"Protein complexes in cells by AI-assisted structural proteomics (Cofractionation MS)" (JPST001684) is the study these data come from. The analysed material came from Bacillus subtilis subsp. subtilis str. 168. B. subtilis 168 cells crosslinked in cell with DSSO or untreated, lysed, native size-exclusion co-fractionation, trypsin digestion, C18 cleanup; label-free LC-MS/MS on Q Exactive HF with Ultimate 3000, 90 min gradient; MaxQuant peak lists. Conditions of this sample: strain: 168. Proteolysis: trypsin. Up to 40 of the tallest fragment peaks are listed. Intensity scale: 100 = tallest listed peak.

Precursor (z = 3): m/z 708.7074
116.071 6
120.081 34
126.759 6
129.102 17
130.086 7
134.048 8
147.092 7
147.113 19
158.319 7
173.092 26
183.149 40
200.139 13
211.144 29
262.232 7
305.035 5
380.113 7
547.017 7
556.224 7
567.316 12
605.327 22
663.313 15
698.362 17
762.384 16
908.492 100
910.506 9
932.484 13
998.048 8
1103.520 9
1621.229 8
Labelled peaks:
* 147.11 = y1 +K
* 567.32 = y5
* 698.36 = y6 +M
* 908.49 = y8 +PI
* 998.05 = y18 2+
* 1103.52 = b10
* 129.10 = y1-H2O
* 130.09 = y1-NH3
* 173.09 = a2
* 183.15 = IP-CO internal
* 211.14 = IP internal
* 120.08 = immonium F
Proposed sequence: EALDKEGFVNIPIMSYAVK
Match confidence: very likely, 90%
Modifications: none | Monoisotopic mass: 2123.0973 Da | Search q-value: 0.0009 | Species: Bacillus subtilis | Precursor neutral mass: 2123.100 Da | Order taken from the database: A2-N10, P12-I13, S15-V18